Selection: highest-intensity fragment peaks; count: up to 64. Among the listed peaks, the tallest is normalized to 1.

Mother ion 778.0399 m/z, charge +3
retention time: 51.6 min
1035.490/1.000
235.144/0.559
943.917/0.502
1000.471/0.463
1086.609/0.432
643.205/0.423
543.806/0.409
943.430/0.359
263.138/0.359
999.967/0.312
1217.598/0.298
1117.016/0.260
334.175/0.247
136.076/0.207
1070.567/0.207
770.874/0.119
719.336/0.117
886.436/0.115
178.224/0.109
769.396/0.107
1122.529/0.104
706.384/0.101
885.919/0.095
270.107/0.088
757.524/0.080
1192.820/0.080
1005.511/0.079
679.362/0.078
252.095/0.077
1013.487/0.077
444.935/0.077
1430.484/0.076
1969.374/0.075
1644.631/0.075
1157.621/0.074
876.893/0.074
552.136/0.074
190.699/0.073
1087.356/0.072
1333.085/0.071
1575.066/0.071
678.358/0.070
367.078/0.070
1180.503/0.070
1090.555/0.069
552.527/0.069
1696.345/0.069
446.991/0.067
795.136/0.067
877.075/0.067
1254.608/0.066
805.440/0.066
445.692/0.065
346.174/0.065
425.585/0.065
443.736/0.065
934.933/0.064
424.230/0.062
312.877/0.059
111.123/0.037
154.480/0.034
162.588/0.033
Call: VYALDETWHPDLGEPFGVMR
How sure: fairly high, 90%
Modified residues: none
Precursor error: -0.7 ppm
Matched intensity: 47%
Measured neutral mass: 2331.098 Da
Order not fixed by the main ion series: E6-T7, W8-H9, P10-D11, L12-E14, P15-R20
Annotation: [(136.076, "immonium Y"), (235.144, "a2"), (263.138, "b2"), (334.175, "b3"), (706.384, "y6"), (770.874, "y13++"), (885.919, "y15++"), (934.933, "y16-NH3++"), (943.430, "y16++"), (999.967, "y17++"), (1000.471, "y17++ 13C"), (1005.511, "y9"), (1035.490, "y18++"), (1117.016, "y19++"), (1217.598, "y11")]

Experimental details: The sample: run type: standard. Spectra were acquired by HCD fragmentation. Origin: chemical peptide synthesis.